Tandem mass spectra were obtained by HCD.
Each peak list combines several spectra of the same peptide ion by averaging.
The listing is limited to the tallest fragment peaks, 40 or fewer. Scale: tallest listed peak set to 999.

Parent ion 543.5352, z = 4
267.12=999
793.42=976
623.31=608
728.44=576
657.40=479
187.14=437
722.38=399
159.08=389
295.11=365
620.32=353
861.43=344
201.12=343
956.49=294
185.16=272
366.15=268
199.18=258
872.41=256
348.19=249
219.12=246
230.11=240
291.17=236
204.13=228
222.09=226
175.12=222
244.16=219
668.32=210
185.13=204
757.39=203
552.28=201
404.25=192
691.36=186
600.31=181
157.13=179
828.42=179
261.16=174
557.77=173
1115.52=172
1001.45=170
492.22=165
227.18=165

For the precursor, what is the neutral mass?
2170.112 Da [(m/z − 1.00728) × 4].

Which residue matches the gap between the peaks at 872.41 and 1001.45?
The residue matching the gap of 129.04 is glutamate (E), residue mass 129.04.

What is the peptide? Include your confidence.
TGTLTQDKIVLEN(deam)HTDISGK
Confidence: 0.99

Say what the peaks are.
b2 at 159.08, y6 at 620.32, y8 at 872.41, y3 at 291.17, y2 at 204.13, y7 at 757.39, y4 at 404.25, y16^3 at 600.31, b8-17 at 828.42, y10^2 at 557.77, y9 at 1001.45, y9-18^2 at 492.22

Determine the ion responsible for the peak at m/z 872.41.
The peak at m/z 872.41 is the ion y8, which here means the last 8 residues (NHTDISGK), charge 1+.

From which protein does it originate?
Magnesium-transporting ATPase, P-type 1 (mgtA, P0ABB8), residues 375 to 394.